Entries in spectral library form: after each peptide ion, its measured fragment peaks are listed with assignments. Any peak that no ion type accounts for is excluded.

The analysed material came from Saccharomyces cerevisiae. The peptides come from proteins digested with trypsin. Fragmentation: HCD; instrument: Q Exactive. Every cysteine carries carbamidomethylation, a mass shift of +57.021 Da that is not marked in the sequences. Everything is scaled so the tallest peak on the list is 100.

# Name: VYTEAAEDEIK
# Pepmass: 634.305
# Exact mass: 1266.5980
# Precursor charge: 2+
- 102.0547 | 4 (imm E)
- 129.1012 | 14 (y1-H2O)
- 130.0854 | 12 (y1-NH3)
- 136.0760 | 100 (imm Y)
- 143.0810 | 3 (int. AA)
- 147.1126 | 19 (y1)
- 203.1014 | 12 (int. TE-CO)
- 213.0867 | 3 (int. TE-H2O)
- 231.0952 | 13 (int. TE)
- 235.1433 | 84 (a2)
- 237.1225 | 3 (int. YT-CO)
- 245.0756 | 4 (int. ED)
- 247.1080 | 3 (int. YT-H2O)
- 260.1960 | 17 (y2)
- 263.1394 | 29 (b2)
- 265.1184 | 8 (int. YT)
- 302.1324 | 4 (int. TEA)
- 316.1147 | 3 (int. AED)
- 346.1767 | 3 (b3-H2O)
- 364.1830 | 3 (b3)
- 371.2323 | 4 (y3-H2O)
- 389.2377 | 2 (y3)
- 445.1526 | 4 (int. AEDE)
- 504.2670 | 12 (y4)
- 575.7658 | 8 (y10-H2O++)
- 625.7871 | 3 (p-NH3++)
- 704.3471 | 18 (y6)
- 775.3901 | 32 (y7)
- 904.4141 | 15 (y8)
- 1005.4675 | 39 (y9)
- 1168.5281 | 8 (y10)
$$$$
ID confidence: confident, 99%

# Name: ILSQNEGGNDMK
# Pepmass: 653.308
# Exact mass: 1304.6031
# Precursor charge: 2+
- 101.0714 | 7 (imm Q)
- 104.0532 | 5 (imm M)
- 129.1019 | 37 (y1-H2O)
- 130.0860 | 9 (y1-NH3)
- 147.1123 | 18 (y1)
- 199.1802 | 100 (a2)
- 201.1227 | 7 (int. LS)
- 216.0969 | 29 (int. SQ)
- 227.1752 | 47 (b2)
- 278.1526 | 26 (y2)
- 314.2093 | 5 (b3)
- 393.1820 | 6 (y3)
- 564.2397 | 6 (y5)
- 621.2689 | 38 (y6)
- 732.2953 | 5 (y7-H2O)
- 750.3043 | 21 (y7)
- 864.3552 | 33 (y8)
- 975.3737 | 7 (y9-NH3)
- 992.3978 | 7 (y9)
- 1079.4366 | 69 (y10)
- 1192.5264 | 6 (y11)
$$$$
ID confidence: confident, 99%

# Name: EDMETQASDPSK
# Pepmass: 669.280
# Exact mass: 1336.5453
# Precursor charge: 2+
- 101.0712 | 7 (imm Q)
- 102.0547 | 10 (a1)
- 104.0532 | 36 (imm M)
- 129.1016 | 39 (y1-H2O)
- 130.0854 | 11 (y1-NH3)
- 147.1125 | 26 (y1)
- 227.0667 | 30 (b2-H2O)
- 234.1445 | 14 (y2)
- 245.0766 | 54 (b2)
- 331.1938 | 100 (y3)
- 358.1093 | 24 (b3-H2O)
- 446.2236 | 8 (y4)
- 533.2587 | 10 (y5)
- 604.2969 | 43 (y6)
- 732.3499 | 23 (y7)
- 833.4000 | 32 (y8)
$$$$
ID confidence: confident, 99%

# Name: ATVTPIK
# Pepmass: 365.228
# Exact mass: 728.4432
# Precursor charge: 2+
- 70.0655 | 7 (imm P)
- 72.0811 | 17 (imm V)
- 74.0604 | 4 (imm T)
- 84.0810 | 6 (imm K-NH3)
- 86.0966 | 100 (imm L/I)
- 129.1019 | 7 (y1-H2O)
- 130.0859 | 4 (y1-NH3)
- 145.0966 | 12 (a2)
- 147.1122 | 11 (y1)
- 155.0806 | 2 (b2-H2O)
- 173.0915 | 8 (b2)
- 173.1278 | 5 (int. TV-CO)
- 183.1120 | 3 (int. TV-H2O)
- 183.1485 | 4 (int. PI-CO)
- 201.1226 | 3 (int. TV)
- 211.1429 | 3 (int. PI)
- 244.1647 | 3 (a3)
- 254.1491 | 2 (b3-H2O)
- 260.1956 | 2 (y2)
- 357.2484 | 13 (y3)
- 458.2958 | 6 (y4)
- 539.3521 | 2 (y5-H2O)
- 557.3629 | 4 (y5)
- 658.4138 | 1 (y6)
$$$$
ID confidence: confident, 99%

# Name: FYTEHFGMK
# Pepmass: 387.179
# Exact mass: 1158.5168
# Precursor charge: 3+
- 84.0446 | 6 (imm E-H2O)
- 84.0810 | 14 (imm K-NH3)
- 102.0557 | 4 (imm E)
- 104.0531 | 10 (imm M)
- 110.0712 | 15 (imm H)
- 120.0806 | 100 (imm F)
- 129.1017 | 18 (y1-H2O)
- 130.0852 | 13 (y1-NH3)
- 136.0758 | 49 (imm Y)
- 147.1125 | 18 (y1)
- 283.1454 | 9 (a2)
- 310.1545 | 3 (y5++)
- 335.1738 | 2 (y3)
- 368.1576 | 3 (int. TEH)
- 425.1982 | 4 (y7++)
- 482.2447 | 8 (y4)
- 619.3052 | 7 (y5)
- 748.3421 | 4 (y6)
- 849.4019 | 6 (y7)
$$$$
ID confidence: confident, 99%